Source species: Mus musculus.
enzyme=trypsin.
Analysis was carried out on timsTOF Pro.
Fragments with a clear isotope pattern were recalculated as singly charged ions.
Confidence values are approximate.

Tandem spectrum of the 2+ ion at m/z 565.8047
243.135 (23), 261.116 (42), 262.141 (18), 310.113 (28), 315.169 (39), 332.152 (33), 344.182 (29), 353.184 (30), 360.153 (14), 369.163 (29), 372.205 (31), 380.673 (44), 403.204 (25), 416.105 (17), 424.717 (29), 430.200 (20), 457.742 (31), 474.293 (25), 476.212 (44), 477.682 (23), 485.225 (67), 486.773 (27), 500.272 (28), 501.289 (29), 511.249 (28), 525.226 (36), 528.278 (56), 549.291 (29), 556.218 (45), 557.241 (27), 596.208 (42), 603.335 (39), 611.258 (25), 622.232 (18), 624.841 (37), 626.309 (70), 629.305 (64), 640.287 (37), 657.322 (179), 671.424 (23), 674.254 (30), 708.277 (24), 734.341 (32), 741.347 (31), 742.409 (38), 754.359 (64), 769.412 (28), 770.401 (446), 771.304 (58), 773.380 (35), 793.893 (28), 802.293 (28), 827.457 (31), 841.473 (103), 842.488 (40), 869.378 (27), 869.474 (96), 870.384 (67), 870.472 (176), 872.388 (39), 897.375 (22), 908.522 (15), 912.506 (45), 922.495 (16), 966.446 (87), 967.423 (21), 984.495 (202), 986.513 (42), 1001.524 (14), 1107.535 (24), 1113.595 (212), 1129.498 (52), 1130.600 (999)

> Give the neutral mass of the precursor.
Computed: 1129.595 Da. Method: (m/z − 1.00728) × 2.

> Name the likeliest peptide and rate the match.
1. ERLEELVDK: 99%

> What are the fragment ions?
- y2, 262.141
- y4, 474.293
- y5, 603.335
- y8 2+, 501.289
- b4, 528.278
- b5, 657.322
- b6, 770.401
- b7, 869.474
- b8, 984.495
- y3-NH3, 344.182
- y7-H2O, 827.457
- b4-NH3, 511.249
- a6, 742.409
- p, 1130.600